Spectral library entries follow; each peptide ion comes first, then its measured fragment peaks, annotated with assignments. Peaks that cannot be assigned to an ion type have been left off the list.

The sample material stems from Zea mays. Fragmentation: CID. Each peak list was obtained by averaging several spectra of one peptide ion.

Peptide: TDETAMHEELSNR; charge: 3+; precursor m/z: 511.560
217.077 <92> (b2)
328.107 <101> (b3-H2O)
346.117 <105> (b3)
376.186 <114> (y3)
417.153 <55> (internal DETA)
442.706 <306> (y7^2)
489.270 <182> (y4)
505.547 <56> (prec-H2O^3)
508.227 <218> (y8^2)
543.744 <341> (y9^2)
585.263 <69> (y10-H2O^2)
594.267 <705> (y10^2)
618.310 <367> (y5)
649.782 <457> (y11-H2O^2)
658.788 <991> (y11^2)
707.295 <168> (y12-H2O^2)
716.300 <999> (y12^2)
729.342 <61> (y6-H2O)
747.352 <771> (y6)
884.409 <584> (y7)
1015.447 <166> (y8)
1086.487 <70> (y9)
P(correct): 99%

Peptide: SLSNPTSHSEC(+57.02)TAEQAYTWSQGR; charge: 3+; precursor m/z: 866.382
360.192 <113> (y3)
447.224 <369> (y4)
633.301 <597> (y5)
642.260 <152> (b12-H2O^2)
651.263 <180> (b12^2)
677.778 <178> (b13-H2O^2)
686.782 <165> (b13^2)
734.347 <946> (y6)
751.304 <314> (b14^2)
815.333 <385> (b15^2)
841.846 <117> (b16-H2O^2)
842.345 <164> (b16-NH3^2)
850.852 <501> (b16^2)
860.702 <137> (prec-NH3^3)
897.409 <999> (y7)
968.445 <617> (y8)
1040.450 <115> (b10)
1096.502 <293> (y9)
1198.996 <142> (y21^2)
1225.546 <146> (y10)
P(correct): 99%

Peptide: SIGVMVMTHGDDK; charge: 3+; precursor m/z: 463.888
201.119 <153> (b2)
258.140 <155> (b3)
262.137 <165> (y2)
434.181 <219> (y4)
451.696 <165> (y8^2)
517.216 <124> (y9^2)
571.238 <312> (y5)
672.286 <600> (y6)
673.281 <159> (y6 M+1)
785.317 <224> (y7-H2O)
803.324 <999> (y7)
884.376 <90> (y8-H2O)
902.393 <595> (y8)
1015.409 <61> (y9-H2O)
1033.427 <323> (y9)
P(correct): 99%

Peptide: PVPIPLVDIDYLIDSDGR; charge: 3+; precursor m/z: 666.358
294.177 <196> (b3)
407.264 <254> (b4)
434.194 <613> (y4)
504.307 <190> (b5)
549.216 <340> (y5)
617.390 <298> (b6)
653.341 <288> (internal PLVDID)
662.295 <999> (y6)
716.458 <415> (b7)
775.382 <503> (y7)
786.881 <206> (y14-H2O^2)
795.895 <332> (y14^2)
831.485 <328> (b8)
1053.468 <192> (y9)
1059.579 <487> (b10)
1060.599 <282> (b10 M+1)
P(correct): 99%

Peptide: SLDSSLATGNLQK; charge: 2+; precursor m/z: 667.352
316.145 <210> (b3)
385.161 <101> (b4-H2O)
472.200 <92> (b5-H2O)
502.293 <67> (y4)
558.277 <117> (y11-H2O^2)
559.313 <136> (y5)
575.290 <73> (a6)
585.286 <238> (b6-H2O)
603.286 <160> (b6)
658.329 <142> (prec-H2O^2)
660.358 <628> (y6)
714.378 <106> (y7-NH3)
731.395 <999> (y7)
844.477 <419> (y8)
931.511 <274> (y9)
1018.542 <364> (y10)
1133.561 <461> (y11)
1134.580 <239> (y11 M+1)
P(correct): 99%